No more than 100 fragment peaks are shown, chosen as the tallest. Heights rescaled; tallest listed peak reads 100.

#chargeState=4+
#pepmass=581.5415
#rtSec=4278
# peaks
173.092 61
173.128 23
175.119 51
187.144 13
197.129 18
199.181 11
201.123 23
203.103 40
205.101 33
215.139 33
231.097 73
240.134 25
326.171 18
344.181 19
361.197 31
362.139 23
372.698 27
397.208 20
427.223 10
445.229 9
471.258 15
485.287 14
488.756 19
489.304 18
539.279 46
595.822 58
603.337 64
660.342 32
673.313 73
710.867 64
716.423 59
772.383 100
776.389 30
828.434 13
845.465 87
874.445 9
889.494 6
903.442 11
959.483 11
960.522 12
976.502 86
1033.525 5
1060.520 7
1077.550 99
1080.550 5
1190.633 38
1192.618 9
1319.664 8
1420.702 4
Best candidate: TAEKENVMTELTMEINKWR (99%)
Modified residues: none | Precursor mass error: +0.9 ppm | Intensity explained: 83% | Bond coverage: 13 of 18 | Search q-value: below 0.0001 | Source protein: Hyaluronan mediated motility receptor (Hmmr, Q00547) | Location: 646-664 | Taxon: Mus musculus | Order not fixed by the main ion series: T1-A2, E3-N6, N16-K17
Explained peaks: 173.092 [b2], 175.119 [y1], 187.144 [int. LT-28], 197.129 [int. LT-18], 203.103 [int. TE-28], 215.139 [int. LT], 231.097 [int. TE], 326.171 [y7^3+], 344.181 [int. TEL], 361.197 [y2], 362.139 [int. MTE], 445.229 [int. TELT], 471.258 [int. KENV], 488.756 [y7^2+], 539.279 [y8^2+], 595.822 [y9^2+], 603.337 [y4], 660.342 [y10^2+], 673.313 [b6], 710.867 [y11^2+], 716.423 [y5], 772.383 [b7], 776.389 [y12^2+], 828.434 [y6-17], 845.465 [y6], 959.483 [y7-17], 976.502 [y7], 1060.520 [y8-17], 1077.550 [y8], 1190.633 [y9], 1319.664 [y10]

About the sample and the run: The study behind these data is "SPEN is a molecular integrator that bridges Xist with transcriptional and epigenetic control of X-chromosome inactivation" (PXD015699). Sample origin: Mus musculus. Proteins were proteolysed with trypsin. How were the spectra acquired? On Q Exactive HF-X, using HCD.